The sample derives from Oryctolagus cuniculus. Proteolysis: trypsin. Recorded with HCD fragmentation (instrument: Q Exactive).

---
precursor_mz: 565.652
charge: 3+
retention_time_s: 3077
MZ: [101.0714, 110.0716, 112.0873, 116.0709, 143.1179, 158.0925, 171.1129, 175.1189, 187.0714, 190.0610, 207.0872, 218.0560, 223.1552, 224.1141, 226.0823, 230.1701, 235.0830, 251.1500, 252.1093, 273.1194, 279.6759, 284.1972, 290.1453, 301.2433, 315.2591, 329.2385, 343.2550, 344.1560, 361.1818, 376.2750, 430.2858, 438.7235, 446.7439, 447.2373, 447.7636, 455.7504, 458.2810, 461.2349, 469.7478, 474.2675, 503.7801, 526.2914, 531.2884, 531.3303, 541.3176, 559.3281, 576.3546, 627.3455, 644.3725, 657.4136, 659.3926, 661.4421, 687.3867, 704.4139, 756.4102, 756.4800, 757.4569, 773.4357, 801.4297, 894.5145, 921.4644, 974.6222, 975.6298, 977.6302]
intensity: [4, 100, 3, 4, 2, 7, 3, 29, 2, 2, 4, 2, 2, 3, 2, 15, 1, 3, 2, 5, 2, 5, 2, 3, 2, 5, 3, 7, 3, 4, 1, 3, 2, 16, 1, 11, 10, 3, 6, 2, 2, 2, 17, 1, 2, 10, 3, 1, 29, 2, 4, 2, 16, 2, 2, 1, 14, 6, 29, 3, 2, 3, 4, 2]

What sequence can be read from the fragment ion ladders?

The neutral mass is 1693.934 Da for the 3+ precursor at m/z 565.652.

y series (read from the C-terminus; start 19.018, water plus a proton):
y1 175.1189: +156.1011 = R
y2 290.1453: +115.0264 = D
y3 361.1818: +71.0365 = A
y4 474.2675: +113.0857 = L/I
y5 531.2884: +57.0209 = G
y6 644.3725: +113.0841 = L/I
y7 757.4569: +113.0844 = L/I
y8 894.5145: +137.0576 = H
Whole peptide (MH+) minus the last y ion: 800.43 = a stretch of undetermined residues

b ions read from the N-terminal end; the starting point is a proton (1.007):
b1 329.2385: +328.2312 = V with the terminal +229.16
b2 458.2810: +129.0425 = E
b3 559.3281: +101.0471 = T
b4 687.3867: +128.0586 = Q
b5 801.4297: +114.0430 = N

The peptide that matches is (+229.16)-VETQNHLLGIADR, with a calculated mass of 1693.931 Da. The steps do not tell L from I, so the letters chosen there are not shown by the ladders.

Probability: 0.99
Assignments: immonium H 110.0716 | y(1) 175.1189 | y(6) 644.3725 | b(5) 801.4297 | y(5) 531.2884 | b(4) 687.3867 | tag ion 230.1701 | y(7) 757.4569 | b(2) 458.2810 | b(3) 559.3281 | y(3)-NH3 344.1560 | y(1)-NH3 158.0925 | b(6)++ 469.7478 | a(5) 773.4357 | b(1) 329.2385 | y(2)-NH3 273.1194 | internal LLG 284.1972 | a(4) 659.3926 | immonium Q 101.0714 | b(6)-NH3++ 461.2349 | internal LG 171.1129 | internal NH-CO 224.1141 | internal HL 251.1500 | immonium R-NH3 112.0873 | y(3) 361.1818 | a(1) 301.2433 | y(8) 894.5145 | b(3)-H2O 541.3176 | internal LG-CO 143.1179 | internal HL-CO 223.1552 | b(6)-NH3 921.4644 | b(7)++ 526.2914 | internal NH 252.1093 | y(4) 474.2675 | internal AD 187.0714 | y(2) 290.1453 | a(2) 430.2858 | y(6)-NH3 627.3455 | y(8)++ 447.7636 | a(3) 531.3303